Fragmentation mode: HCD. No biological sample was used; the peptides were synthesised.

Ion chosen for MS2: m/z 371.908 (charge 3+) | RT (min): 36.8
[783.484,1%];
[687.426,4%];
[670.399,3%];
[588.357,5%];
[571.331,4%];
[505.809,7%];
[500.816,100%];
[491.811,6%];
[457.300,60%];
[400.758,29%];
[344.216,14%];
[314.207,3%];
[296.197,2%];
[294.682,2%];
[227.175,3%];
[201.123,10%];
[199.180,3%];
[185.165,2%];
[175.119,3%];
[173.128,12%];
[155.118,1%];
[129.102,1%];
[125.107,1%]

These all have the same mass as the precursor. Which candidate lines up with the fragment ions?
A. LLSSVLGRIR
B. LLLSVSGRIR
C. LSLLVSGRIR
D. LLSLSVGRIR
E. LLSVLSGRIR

Candidate C.

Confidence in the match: 99%
Labelled peaks:
175.119,y1
588.357,y5
294.682,y5^2
687.426,y6
344.216,y6^2
400.758,y7^2
457.300,y8^2
500.816,y9^2
201.123,b2
314.207,b3
571.331,y5-NH3
670.399,y6-NH3
783.484,y7-NH3
491.811,y9-H2O^2
296.197,b3-H2O
173.128,a2
199.180,internal LL-CO
227.175,internal LL